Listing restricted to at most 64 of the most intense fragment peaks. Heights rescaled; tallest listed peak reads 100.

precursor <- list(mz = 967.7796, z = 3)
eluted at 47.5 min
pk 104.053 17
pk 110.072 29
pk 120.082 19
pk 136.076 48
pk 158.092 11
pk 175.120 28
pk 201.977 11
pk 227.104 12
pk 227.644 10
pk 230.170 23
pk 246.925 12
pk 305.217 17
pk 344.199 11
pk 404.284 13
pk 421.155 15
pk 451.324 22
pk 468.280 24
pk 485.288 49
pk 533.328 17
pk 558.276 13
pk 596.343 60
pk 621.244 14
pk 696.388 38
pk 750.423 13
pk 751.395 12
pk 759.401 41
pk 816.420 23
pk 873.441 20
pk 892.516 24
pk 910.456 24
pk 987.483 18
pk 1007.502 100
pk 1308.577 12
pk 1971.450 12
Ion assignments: 175.120 (y1 +R), 750.423 (y6), 910.456 (y7 +C[Carbamidomethyl]), 1007.502 (y8 +P), 468.280 (b1 +[TMTpro]-Y), 596.343 (b2 +Q), 759.401 (b3 +Y), 816.420 (b4 +G), 873.441 (b5 +G), 987.483 (b6 +N), 158.092 (y1-NH3), 227.104 (int. EP), 421.155 (int. PC[Carbamidomethyl]Y), 104.053 (M immonium), 120.082 (F immonium), 136.076 (Y immonium), 305.217 (intact tag)
Call: [TMTpro]-YQYGGNQEGEMGFEPC[Carbamidomethyl]YAEVLR
Chance of being right: 90%
Monoisotopic mass: 2900.3070 Da; Intensity explained: 60%; Bond coverage: 10 of 21; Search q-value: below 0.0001; Species: Mus musculus; Observed mass: 2900.317 Da; Order not shown by the fragments: Q7-E14, Y17-L21

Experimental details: Organism(s): Mus musculus. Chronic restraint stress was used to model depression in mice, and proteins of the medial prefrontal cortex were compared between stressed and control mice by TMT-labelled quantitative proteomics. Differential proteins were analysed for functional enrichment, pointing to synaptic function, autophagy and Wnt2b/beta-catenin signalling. Digestion of the proteins employed trypsin. The mass spectrometer was Orbitrap Fusion Lumos.